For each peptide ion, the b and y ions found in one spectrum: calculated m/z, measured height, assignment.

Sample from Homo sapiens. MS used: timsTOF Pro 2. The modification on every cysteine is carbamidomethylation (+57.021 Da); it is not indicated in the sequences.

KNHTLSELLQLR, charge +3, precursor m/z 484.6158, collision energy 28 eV
288.203 32 y2
341.188 35 b6²⁺
380.204 19 b3
405.709 30 b7²⁺
416.262 53 y3
462.251 28 b8²⁺
481.252 8 b4
518.793 16 b9²⁺
529.346 100 y4
642.430 34 y5
771.472 15 y6
810.410 17 b7
858.504 28 y7
923.495 37 b8
1072.636 15 y9

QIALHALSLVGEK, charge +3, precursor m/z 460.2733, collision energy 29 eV
333.177 19 y3
432.245 100 y4
477.274 55 y9²⁺
545.329 17 y5
632.361 8 y6
816.483 11 y8

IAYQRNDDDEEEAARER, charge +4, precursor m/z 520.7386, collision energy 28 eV
304.162 25 y2
366.193 28 y6²⁺
430.715 77 y7²⁺
431.214 50 b7²⁺
495.236 96 y8²⁺
531.300 39 y4
552.749 9 y9²⁺
602.337 21 y5
610.263 100 y10²⁺
610.763 10 b10²⁺
724.798 11 y12²⁺
1220.518 57 b10

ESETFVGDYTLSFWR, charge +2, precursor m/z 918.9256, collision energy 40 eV
346.124 21 b3
361.198 50 y2
447.172 19 b4
508.267 33 y3
594.241 43 b5
595.299 48 y4
693.309 37 b6
708.383 19 y5
750.330 24 b7
809.430 32 y6
972.494 40 y7
1028.421 17 b9
1087.521 22 y8
1144.542 100 y9
1243.611 34 y10
1390.679 11 y11
1491.727 21 y12

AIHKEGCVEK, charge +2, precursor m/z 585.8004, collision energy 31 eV
322.187 67 b3
450.282 19 b4
579.325 76 b5
592.276 92 y5
721.319 100 y6
796.377 95 b7
849.413 41 y7
986.472 75 y8
1024.488 36 b9

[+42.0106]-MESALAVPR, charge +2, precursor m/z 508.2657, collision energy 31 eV
272.172 57 y2
303.101 63 b2
371.240 15 y3
390.133 9 b3
442.277 100 y4
461.170 16 b4
555.361 58 y5
626.398 27 y6
713.430 64 y7
842.473 38 y8